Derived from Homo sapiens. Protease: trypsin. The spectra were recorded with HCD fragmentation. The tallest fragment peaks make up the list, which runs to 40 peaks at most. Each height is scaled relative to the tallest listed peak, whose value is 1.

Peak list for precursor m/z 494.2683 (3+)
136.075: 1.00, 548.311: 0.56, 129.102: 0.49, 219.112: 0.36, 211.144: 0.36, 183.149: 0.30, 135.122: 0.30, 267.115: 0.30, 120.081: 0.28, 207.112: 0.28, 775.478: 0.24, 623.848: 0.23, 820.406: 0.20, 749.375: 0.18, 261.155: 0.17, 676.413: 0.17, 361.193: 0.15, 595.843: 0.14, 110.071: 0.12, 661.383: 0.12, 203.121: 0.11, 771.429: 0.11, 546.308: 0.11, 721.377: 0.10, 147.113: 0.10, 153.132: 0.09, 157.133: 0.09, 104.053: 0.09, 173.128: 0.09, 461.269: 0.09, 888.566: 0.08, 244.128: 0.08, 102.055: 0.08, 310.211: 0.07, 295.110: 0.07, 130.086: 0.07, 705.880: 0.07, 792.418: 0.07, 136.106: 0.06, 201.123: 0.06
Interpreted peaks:
- y1 +K, 147.113
- y2 +N, 261.155
- y4 +SL, 461.269
- y5 +S, 548.311
- y6 +L, 661.383
- y12++, 623.848
- b7, 749.375
- b8 +A, 820.406
- y1-H2O, 129.102
- y1-NH3, 130.086
- y2-NH3, 244.128
- a2, 207.112
- a7, 721.377
- a8, 792.418
- LS-CO internal, 173.128
- LS internal, 201.123
- imm(M), 104.053
- imm(Y), 136.075
Best hit: AYGRMGLALSSLNK (confidence 99%)
Monoisotopic mass: 1479.7868 Da; Error: -2.5 ppm; Share of listed intensity explained: 52%; Bond coverage: 7 of 13; Protein match: Small glutamine-rich tetratricopeptide repeat-containing protein alpha (SGTA, O43765); Protein positions: 161-174; Species: Homo sapiens; Observed mass: 1479.783 Da; Residues whose order the peaks leave open: A1-Y2, G3-L7, S11-L12